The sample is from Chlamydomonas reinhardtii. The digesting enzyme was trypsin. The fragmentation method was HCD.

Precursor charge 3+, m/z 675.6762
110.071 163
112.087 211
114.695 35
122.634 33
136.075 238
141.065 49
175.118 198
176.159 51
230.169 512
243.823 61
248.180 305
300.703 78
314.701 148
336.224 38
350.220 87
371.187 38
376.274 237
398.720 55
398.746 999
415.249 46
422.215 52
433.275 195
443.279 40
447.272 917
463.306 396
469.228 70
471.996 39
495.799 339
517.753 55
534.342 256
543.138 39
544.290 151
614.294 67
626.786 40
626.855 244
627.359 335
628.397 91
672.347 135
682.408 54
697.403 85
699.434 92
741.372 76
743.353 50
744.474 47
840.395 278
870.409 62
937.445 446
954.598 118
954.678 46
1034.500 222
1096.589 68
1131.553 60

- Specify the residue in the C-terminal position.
  R, arginine.

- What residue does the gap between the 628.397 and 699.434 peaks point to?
  It works out to 71.037, which fits alanine (A) (residue mass 71.037).

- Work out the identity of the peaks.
  175.118 (y1), 628.397 (b3), 314.701 (b3^2), 699.434 (b4), 350.220 (b4^2), 398.746 (b5^2), 447.272 (b6^2), 495.799 (b7^2), 614.294 (y7-H3PO4), 840.395 (y9-H3PO4), 937.445 (y10-H3PO4), 469.228 (y10-H3PO4^2), 1034.500 (y11-H3PO4), 517.753 (y11-H3PO4^2), 1131.553 (y12-H3PO4), 682.408 (b4-NH3), 112.087 (immonium R-NH3), 230.169 (whole tag)

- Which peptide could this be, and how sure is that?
  1. [TMT6plex]-RIEAPPPPPENAS[Phospho]GAGR [very high]

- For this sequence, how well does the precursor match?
  theoretical_mz=675.6754; error=+1.2 ppm.

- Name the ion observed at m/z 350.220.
  The annotation at m/z 350.220 is b4^2, which stands for the first 4 residues (RIEA), charge 2+.